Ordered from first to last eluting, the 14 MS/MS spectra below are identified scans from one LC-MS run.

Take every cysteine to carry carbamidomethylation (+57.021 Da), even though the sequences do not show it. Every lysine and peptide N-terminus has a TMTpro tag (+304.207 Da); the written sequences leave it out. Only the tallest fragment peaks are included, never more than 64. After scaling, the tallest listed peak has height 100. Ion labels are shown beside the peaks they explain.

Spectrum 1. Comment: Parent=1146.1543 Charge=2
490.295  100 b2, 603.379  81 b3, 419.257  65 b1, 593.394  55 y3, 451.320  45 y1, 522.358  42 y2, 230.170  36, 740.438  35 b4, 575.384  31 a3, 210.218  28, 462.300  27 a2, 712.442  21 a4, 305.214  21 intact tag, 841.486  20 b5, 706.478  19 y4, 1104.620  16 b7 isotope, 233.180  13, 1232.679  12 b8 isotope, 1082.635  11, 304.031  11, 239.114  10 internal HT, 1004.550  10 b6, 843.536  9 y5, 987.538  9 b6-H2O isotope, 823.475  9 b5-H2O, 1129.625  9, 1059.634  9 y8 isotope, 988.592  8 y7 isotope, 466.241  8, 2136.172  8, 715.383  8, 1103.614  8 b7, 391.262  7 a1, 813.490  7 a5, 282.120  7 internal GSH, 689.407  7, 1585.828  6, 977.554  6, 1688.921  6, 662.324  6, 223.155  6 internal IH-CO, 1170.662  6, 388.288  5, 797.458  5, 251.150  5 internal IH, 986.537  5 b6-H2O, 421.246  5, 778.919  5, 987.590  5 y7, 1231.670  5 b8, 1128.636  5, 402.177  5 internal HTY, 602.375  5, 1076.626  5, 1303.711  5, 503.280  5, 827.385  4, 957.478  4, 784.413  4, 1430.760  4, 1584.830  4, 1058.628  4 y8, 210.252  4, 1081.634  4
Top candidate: NAIHTYVQAGSHIAAK picked at isotope +2 [confident, 98%]
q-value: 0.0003 | From protein: Catalase (Cat, P04762) | Protein positions: 507-522

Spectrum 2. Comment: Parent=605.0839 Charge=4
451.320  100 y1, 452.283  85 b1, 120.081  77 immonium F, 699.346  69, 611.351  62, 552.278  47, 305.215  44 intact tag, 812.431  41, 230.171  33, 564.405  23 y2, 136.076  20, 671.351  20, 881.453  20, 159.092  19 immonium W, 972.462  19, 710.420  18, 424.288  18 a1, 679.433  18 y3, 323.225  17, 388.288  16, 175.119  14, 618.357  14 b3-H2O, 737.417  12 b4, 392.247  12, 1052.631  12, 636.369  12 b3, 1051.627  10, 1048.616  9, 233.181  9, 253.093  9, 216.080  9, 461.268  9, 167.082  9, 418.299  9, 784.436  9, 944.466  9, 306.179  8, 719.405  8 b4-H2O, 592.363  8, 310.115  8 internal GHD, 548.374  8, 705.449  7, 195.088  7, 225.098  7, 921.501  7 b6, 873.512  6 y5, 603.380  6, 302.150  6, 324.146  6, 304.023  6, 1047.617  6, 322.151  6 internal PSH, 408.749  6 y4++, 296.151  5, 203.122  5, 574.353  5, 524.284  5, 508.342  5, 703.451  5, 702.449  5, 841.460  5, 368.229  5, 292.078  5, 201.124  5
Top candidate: FPSTPSHWLWGHDLK picked at isotope +1 [confident, 99%]
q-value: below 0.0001

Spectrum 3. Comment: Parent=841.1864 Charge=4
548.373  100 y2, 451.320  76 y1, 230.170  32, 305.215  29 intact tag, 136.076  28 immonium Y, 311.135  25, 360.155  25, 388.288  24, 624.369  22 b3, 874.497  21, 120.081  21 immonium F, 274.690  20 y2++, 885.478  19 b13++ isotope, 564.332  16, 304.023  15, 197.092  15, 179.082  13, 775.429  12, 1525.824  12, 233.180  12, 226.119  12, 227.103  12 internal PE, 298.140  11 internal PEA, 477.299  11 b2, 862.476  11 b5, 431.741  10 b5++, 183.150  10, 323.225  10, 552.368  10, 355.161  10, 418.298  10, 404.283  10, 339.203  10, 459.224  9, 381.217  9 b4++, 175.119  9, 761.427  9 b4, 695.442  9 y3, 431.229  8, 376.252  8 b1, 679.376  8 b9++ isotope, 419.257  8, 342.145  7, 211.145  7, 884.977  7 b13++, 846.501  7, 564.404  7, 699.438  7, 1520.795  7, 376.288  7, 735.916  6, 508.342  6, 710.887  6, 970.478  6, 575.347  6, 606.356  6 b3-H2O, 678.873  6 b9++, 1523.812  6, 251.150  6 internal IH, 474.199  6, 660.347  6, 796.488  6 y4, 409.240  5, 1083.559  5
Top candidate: ATFHTPFIHLGQNPEACSSYTFPK picked at isotope +3 [fairly confident, 85%]; alternatively other [doubtful, 15%]
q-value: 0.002 | From protein: Enoyl-CoA delta isomerase 2 (Eci3, A0A0G2K277) | Protein positions: 227-250

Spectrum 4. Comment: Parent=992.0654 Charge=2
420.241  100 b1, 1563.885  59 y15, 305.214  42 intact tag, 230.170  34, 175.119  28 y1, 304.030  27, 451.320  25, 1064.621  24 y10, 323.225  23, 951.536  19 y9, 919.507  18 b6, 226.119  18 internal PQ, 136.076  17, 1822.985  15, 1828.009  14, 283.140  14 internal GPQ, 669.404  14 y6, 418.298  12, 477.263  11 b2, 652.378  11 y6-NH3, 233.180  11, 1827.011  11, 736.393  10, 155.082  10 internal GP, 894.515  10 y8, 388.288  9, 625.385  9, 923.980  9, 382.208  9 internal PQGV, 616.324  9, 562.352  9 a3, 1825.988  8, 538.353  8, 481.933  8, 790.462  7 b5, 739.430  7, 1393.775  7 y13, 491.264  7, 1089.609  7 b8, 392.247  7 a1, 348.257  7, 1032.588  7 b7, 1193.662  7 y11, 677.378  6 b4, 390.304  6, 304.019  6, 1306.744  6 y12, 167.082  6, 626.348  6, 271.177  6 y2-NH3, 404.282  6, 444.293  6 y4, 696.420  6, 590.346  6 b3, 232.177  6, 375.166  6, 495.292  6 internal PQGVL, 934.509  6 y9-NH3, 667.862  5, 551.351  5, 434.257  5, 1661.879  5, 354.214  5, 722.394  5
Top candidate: N(deam)GISLELGPQPQGVLR [confident, 99%]
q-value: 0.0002 | From protein: N-acyl-aromatic-L-amino acid amidohydrolase (carboxylate-forming) (Acy3, Q5M876) | Protein positions: 173-188

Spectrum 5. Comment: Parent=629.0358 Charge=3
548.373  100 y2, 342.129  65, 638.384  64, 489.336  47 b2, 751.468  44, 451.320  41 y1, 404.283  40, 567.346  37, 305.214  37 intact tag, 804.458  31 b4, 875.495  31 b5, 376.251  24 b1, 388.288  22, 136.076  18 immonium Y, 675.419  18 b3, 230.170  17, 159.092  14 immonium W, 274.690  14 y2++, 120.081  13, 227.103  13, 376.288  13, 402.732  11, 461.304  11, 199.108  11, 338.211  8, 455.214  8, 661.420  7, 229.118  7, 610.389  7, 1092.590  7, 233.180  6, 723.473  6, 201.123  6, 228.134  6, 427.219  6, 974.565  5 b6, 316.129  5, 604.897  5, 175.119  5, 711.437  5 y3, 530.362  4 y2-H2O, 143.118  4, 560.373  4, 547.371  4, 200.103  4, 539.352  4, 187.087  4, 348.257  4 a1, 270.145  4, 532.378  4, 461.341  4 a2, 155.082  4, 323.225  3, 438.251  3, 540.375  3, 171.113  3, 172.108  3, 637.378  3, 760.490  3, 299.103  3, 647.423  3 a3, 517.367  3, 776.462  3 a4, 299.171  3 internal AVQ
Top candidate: AIWEAVQAYPK picked at isotope +1 [confident, 99%]
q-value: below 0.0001

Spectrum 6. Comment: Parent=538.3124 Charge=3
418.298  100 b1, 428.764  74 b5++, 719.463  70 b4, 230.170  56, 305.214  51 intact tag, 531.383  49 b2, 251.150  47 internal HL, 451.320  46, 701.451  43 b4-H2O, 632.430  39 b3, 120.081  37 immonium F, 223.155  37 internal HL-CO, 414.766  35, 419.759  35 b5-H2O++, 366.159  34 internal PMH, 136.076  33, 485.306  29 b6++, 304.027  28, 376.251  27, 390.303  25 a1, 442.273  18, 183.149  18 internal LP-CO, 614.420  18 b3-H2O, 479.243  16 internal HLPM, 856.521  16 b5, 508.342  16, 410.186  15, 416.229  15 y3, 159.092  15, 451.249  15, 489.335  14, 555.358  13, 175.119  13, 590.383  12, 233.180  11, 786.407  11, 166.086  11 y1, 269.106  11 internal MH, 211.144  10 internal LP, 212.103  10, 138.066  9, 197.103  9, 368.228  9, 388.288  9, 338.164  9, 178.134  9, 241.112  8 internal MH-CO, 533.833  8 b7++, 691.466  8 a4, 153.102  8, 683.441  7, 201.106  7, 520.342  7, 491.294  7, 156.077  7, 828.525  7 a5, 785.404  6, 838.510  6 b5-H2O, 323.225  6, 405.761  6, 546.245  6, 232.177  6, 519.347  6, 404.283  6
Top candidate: LITSHLPMHLF [confident, 99%]
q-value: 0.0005

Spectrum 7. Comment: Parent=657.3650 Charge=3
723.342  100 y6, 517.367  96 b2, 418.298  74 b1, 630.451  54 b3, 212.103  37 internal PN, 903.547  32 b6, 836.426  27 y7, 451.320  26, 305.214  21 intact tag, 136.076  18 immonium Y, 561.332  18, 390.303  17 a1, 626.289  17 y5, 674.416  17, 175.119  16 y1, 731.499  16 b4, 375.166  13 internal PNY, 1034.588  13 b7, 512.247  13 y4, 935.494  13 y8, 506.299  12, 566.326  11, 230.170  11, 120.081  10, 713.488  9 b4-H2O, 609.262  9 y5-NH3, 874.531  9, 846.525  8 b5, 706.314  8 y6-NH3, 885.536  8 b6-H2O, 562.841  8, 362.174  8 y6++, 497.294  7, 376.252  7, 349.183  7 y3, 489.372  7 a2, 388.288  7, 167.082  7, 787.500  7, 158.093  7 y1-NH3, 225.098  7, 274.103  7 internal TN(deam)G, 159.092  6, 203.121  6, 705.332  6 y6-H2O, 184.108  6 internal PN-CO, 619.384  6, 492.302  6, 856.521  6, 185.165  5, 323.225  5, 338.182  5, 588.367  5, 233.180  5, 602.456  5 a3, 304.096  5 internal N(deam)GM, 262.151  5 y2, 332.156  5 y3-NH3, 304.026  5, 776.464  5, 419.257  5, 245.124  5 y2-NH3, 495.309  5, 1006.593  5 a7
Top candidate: LVITN(deam)GMVIPNYSSR picked at isotope +1 [fairly confident, 90%]
From protein: Urocanate hydratase (Uroc1, D3ZIC2) | Protein positions: 174-188

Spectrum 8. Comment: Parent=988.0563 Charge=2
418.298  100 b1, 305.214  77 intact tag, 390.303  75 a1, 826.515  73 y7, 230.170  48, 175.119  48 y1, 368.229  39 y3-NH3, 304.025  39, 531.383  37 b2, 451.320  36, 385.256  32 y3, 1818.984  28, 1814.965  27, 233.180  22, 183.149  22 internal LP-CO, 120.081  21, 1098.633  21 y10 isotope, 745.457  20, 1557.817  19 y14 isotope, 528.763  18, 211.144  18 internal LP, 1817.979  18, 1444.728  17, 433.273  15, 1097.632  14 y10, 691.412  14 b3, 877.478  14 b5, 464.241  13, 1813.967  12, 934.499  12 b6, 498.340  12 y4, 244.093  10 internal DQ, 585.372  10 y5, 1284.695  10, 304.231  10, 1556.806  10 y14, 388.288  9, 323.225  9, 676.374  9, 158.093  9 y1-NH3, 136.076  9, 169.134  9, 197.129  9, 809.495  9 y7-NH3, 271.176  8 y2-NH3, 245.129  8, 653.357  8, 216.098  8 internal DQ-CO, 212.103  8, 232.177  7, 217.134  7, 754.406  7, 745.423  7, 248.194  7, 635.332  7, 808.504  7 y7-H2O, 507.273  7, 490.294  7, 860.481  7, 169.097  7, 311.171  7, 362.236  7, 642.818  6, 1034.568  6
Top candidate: ILCGEGVDQLSLPLR picked at isotope +1 [confident, 99%]
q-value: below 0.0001 | From protein: 2-aminomuconic semialdehyde dehydrogenase (Aldh8a1, D3ZXY4) | Protein positions: 352-366

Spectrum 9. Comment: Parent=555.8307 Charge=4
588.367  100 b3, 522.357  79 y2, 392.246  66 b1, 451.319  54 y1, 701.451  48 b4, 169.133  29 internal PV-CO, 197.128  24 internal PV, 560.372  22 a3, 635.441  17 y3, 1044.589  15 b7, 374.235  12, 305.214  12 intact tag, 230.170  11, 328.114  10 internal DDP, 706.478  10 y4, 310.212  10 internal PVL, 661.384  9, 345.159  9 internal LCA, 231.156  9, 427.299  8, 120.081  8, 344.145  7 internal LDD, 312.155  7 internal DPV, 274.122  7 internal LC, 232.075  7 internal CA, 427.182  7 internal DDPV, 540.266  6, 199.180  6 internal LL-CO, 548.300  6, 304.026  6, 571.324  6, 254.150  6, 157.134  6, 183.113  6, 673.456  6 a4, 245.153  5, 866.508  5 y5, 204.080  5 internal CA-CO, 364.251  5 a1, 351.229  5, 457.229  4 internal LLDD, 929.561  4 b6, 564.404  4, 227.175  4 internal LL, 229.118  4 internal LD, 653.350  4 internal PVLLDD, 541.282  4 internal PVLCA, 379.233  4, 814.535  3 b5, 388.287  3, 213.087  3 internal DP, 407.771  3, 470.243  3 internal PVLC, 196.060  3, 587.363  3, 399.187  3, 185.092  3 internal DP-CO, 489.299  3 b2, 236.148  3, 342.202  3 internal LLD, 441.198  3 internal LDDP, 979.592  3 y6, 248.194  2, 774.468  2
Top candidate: SPVLLDDPVLCAIAK picked at isotope +1 [confident, 99%]
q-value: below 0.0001 | From protein: 3-alpha-hydroxysteroid dehydrogenase (Akr1c9, P23457) | Protein positions: 232-246

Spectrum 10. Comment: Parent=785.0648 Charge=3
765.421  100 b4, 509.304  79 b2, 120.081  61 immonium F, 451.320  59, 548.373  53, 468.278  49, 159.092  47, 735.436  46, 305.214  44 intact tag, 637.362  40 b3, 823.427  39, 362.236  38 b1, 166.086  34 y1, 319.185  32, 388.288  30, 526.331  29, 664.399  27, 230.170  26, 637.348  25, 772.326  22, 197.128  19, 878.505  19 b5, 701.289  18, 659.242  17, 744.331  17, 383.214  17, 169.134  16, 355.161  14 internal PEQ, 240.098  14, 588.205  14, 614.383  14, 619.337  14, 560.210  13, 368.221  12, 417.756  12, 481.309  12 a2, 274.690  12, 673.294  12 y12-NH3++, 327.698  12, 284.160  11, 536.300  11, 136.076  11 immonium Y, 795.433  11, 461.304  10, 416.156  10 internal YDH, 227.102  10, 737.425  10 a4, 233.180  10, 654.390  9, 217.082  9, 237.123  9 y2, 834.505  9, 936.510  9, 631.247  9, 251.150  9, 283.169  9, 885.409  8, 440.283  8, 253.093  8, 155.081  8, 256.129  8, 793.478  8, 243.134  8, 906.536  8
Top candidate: GFQQILAGDYDHLPEQAF [fairly confident, 90%]
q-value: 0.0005

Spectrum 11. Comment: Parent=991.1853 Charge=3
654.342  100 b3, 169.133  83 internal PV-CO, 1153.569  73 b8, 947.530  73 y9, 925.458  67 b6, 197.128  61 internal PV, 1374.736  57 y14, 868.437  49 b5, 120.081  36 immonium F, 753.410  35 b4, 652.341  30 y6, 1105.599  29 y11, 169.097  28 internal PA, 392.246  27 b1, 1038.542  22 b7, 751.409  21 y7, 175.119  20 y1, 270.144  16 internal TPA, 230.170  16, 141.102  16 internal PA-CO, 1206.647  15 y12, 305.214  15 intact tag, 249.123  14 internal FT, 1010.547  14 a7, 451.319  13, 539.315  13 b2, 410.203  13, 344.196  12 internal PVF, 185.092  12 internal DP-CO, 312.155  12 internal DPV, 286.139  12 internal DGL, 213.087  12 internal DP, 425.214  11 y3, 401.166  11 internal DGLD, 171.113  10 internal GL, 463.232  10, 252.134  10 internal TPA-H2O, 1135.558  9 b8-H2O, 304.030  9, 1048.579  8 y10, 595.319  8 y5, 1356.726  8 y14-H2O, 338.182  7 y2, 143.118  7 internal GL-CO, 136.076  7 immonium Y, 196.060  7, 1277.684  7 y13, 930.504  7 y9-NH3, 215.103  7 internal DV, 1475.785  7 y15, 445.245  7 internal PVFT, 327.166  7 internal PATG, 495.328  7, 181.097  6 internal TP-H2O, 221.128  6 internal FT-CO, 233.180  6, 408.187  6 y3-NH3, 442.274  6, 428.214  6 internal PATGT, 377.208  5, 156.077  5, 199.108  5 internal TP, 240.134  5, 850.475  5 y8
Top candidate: SFDVDGLDPVFTPATGTPVVGGLSYR [confident, 99%]
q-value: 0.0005 | From protein: Arginase-1 (Arg1, P07824) | Protein positions: 230-255

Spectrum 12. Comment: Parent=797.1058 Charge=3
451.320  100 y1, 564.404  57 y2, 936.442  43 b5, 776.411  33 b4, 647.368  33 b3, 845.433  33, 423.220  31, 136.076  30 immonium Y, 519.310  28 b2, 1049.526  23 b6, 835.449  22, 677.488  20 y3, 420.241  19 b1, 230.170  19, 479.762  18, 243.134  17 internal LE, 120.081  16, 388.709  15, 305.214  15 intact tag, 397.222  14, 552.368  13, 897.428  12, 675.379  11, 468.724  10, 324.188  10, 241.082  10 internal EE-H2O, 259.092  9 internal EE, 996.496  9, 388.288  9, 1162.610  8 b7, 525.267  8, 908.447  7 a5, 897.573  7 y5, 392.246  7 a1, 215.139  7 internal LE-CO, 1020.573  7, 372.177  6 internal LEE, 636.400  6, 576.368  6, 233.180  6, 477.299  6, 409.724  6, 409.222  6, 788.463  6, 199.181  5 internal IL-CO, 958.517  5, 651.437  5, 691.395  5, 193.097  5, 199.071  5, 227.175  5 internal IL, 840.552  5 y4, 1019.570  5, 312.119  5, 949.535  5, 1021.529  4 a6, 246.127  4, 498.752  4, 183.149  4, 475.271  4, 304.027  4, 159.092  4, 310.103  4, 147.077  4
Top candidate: DVQECILEEAGYLIK picked at isotope +1 [confident, 99%]
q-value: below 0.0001 | From protein: Cytochrome P450 2A2 (Cyp2a2, P15149) | Protein positions: 143-157

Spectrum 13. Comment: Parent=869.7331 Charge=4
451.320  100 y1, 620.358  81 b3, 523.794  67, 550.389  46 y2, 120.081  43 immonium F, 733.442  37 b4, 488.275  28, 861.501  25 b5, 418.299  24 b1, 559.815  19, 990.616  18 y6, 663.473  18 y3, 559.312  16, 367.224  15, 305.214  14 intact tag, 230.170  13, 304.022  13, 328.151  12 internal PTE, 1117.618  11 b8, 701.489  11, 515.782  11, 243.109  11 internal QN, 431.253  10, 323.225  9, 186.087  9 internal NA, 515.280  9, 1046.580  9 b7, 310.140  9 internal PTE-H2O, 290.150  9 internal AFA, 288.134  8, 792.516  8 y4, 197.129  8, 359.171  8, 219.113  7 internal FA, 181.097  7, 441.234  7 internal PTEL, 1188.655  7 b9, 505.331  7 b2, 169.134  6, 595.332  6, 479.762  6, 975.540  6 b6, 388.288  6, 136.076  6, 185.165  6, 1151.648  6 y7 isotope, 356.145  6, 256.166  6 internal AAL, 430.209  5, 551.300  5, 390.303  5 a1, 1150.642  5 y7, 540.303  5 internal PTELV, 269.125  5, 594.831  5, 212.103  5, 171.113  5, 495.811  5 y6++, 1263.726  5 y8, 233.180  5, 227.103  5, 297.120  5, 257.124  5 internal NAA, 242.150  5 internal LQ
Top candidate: LSDLQNAAAGSFASAFAALVLCPTELVK picked at isotope +3 [confident, 99%]
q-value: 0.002 | From protein: Mitochondrial ornithine transporter 1 (Slc25a15, A0A0G2K309) | Protein positions: 104-131

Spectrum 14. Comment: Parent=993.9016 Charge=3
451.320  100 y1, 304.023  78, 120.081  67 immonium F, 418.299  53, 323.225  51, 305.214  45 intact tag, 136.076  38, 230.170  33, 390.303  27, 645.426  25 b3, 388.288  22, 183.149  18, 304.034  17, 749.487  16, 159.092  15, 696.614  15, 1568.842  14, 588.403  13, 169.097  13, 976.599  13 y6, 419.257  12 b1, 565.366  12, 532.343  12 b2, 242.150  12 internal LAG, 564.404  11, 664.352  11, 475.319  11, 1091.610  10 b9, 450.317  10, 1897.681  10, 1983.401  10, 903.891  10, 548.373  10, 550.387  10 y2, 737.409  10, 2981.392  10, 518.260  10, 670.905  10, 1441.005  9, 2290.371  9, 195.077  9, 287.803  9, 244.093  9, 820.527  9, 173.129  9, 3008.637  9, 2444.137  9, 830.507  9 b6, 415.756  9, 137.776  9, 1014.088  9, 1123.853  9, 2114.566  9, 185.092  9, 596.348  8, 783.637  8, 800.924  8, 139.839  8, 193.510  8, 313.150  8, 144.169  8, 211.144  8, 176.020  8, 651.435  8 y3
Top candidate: NLLAGGFGGVCLVFVGHPLDTVK picked at isotope +1 [fairly confident, 90%]
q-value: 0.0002 | From protein: Mitochondrial carnitine/acylcarnitine carrier protein (Slc25a20, P97521) | Protein positions: 13-35

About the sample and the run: Species: Rattus norvegicus. Male Wistar rats were fed the direct thyroid toxicant propylthiouracil or the indirect toxicant phenytoin at two doses for 2 or 4 weeks, or 4 weeks plus 2 weeks recovery, with vehicle-diet controls, to study thyroid toxicity by multi-omics. Liver and thyroid proteomes were measured in TMTpro 16-plex mixes, each combining treatment groups, controls and a pooled reference. The runs here are the two fractions of one liver TMT mix. Conditions of this sample: strain: Wistar (RjHan:WI), male; material: liver; fraction: 1. Protein digestion was performed with trypsin. The peptide ions were fragmented by HCD; the mass spectrometer was Q Exactive HF.